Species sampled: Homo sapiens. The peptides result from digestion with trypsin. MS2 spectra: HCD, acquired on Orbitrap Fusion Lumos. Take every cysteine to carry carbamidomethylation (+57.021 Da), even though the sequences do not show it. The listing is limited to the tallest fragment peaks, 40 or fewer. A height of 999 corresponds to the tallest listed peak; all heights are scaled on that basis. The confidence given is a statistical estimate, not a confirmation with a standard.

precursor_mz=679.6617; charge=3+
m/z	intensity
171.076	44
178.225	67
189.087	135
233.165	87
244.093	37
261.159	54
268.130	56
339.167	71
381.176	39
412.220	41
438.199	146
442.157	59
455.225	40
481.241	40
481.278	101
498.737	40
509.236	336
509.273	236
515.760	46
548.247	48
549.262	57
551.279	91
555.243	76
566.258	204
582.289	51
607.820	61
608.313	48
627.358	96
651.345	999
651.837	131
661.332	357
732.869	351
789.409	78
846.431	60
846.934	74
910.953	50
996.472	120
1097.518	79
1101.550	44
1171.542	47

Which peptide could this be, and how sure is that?
ESENLYSIACDKPQQVR - firm

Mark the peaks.
y5 = 627.358, y8(2+) = 515.760, y9 = 1101.550, y9(2+) = 551.279, y10(2+) = 607.820, y12(2+) = 732.869, y13(2+) = 789.409, y14(2+) = 846.431, y15(2+) = 910.953, b4-H2O = 442.157, b5-H2O = 555.243, a2 = 189.087, int EN = 244.093, y14(2+)+i = 846.934